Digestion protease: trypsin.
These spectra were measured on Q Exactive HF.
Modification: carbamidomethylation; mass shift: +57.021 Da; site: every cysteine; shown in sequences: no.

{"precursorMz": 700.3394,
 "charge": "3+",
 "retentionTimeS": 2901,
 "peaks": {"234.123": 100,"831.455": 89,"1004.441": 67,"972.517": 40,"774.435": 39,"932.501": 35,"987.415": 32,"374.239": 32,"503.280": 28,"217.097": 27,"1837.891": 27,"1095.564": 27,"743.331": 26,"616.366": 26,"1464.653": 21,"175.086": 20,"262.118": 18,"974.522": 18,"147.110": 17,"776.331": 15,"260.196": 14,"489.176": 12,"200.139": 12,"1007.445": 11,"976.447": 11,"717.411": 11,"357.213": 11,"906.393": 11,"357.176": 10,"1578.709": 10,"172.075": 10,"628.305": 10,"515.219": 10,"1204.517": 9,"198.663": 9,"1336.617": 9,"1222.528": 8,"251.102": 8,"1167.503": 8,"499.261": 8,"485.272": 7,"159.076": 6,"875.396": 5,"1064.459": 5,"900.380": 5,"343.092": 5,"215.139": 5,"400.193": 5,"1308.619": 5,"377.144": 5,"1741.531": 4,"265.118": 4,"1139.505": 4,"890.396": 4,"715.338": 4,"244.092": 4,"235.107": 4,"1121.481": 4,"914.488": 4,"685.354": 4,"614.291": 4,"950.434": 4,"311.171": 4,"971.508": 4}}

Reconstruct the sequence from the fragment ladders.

Since the precursor at m/z 700.3394 has charge 3+, its neutral mass is 2097.996 Da.

Reading the y ions from the C-terminus, with water plus a proton (19.018) as the start:
y1 147.110: +128.092 = K
y2 260.196: +113.086 = L/I
y3 374.239: +114.043 = N
y4 503.280: +129.041 = E
y5 616.366: +113.086 = L/I
y6 717.411: +101.045 = T
y7 774.435: +57.024 = G
y8 831.455: +57.020 = G
y9 932.501: +101.046 = T
y10 1095.564: +163.063 = Y
y ion 1837.891: +742.327 = an unread stretch
What is left from the last y ion to MH+: 261.11 = a gap that could be F + N

The b-ion series, read from the N-terminus, with a start of 1.007 (one proton):
b2 262.118: +261.111 = a gap that could be F + N
b3 377.144: +115.026 = D
b ion 776.331: +399.187 = an unread stretch
b ion 875.396: +99.065 = V
b ion 1004.441: +129.045 = E
b ion 1167.503: +163.062 = Y

So far the sequence reads <gap 261.111>D<gap 399.187>VEYTGGTLENLK, with masses in place of the unread parts. Read L as L or I.

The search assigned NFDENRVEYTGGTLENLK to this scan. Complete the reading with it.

NF accounts for the 261.111 gap (calc. 261.111).
ENR accounts for the 399.187 gap (calc. 399.187).
Total: 2097.997 Da calculated, 2097.996 Da from the precursor.

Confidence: 0.99
Assigned peaks: 147.11: y1 | 260.20: y2 | 374.24: y3 | 503.28: y4 | 616.37: y5 | 717.41: y6 | 774.44: y7 | 831.46: y8 | 932.50: y9 | 1095.56: y10 | 1837.89: y16 | 262.12: b2 | 377.14: b3 | 776.33: b6 | 875.40: b7 | 1004.44: b8 | 1167.50: b9 | 357.21: y3-NH3 | 485.27: y4-H2O | 914.49: y9-H2O | 987.42: b8-NH3 | 1578.71: b14-H2O | 234.12: a2 | 976.45: a8 | 1139.51: a9 | 159.08: int. TG | 215.14: int. TL | 244.09: int. EN | 265.12: int. YT | 357.18: int. LEN | 400.19: int. ENR | 499.26: int. ENRV | 515.22: int. DENR